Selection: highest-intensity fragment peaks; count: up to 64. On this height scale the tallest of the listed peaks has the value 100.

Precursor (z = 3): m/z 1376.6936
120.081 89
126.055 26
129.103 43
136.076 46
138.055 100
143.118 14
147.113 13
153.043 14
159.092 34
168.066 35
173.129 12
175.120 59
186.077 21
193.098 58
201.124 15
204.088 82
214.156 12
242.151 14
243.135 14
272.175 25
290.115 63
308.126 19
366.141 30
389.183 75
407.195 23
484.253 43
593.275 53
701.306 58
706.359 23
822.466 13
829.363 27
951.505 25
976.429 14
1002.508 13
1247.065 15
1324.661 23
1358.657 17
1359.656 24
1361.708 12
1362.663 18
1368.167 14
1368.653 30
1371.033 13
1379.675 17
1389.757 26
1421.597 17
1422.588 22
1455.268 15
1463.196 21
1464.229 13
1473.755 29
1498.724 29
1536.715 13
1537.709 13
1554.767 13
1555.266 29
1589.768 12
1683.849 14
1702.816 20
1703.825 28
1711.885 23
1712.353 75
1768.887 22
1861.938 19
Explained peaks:
175.120: y1 +R
822.466: y8
951.505: y9 +E
1702.816: y15
1554.767: y27²⁺
308.126: b2 +(+57.02)-YS
407.195: b3 +V
593.275: b4 +W
706.359: b5 +I
290.115: b2-H2O
389.183: b3-H2O
1002.508: b9-H2O
193.098: a1
120.081: immonium F
136.076: immonium Y
159.092: immonium W
1555.266: y27²⁺ isotope
1703.825: y15 isotope
Candidates, best first:
1) (+57.02)-YSVWIGGSILASLSTFQQMWISKEEYDESGPGIVHR (prob. 0.40)
Measured neutral mass: 4127.059 Da

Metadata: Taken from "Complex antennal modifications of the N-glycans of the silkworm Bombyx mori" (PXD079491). The sample was obtained from Bombyx mori. Sample conditions: extract: HILIC glycopeptide enrichment, trypsin in-solution digest. Protease for the digest: trypsin. MS2 spectra: HCD, acquired on Q Exactive HF.